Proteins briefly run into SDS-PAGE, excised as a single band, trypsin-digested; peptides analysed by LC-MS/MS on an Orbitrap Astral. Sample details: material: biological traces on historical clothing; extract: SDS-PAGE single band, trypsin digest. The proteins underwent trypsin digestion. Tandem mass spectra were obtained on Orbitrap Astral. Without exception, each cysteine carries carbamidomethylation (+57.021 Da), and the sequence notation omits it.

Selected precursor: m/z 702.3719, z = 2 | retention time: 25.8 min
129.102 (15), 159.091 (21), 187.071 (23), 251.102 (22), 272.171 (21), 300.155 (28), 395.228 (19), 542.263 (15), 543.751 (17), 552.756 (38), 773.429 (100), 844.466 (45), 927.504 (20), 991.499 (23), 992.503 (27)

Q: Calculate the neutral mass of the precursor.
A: Neutral mass = 2 × (m/z − 1.00728) = 1402.729 Da.

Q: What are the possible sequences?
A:
1. EGLLM[Oxidation]APAYAVPR (almost certain, 99%)

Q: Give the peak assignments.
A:
b2 187.071
y2 272.171
b3 300.155
b4-H2O 395.228
b5-H2O 542.263
y7 773.429
y8 844.466
y9-CH4SO 927.504
y9 991.499
y9 iso1 992.503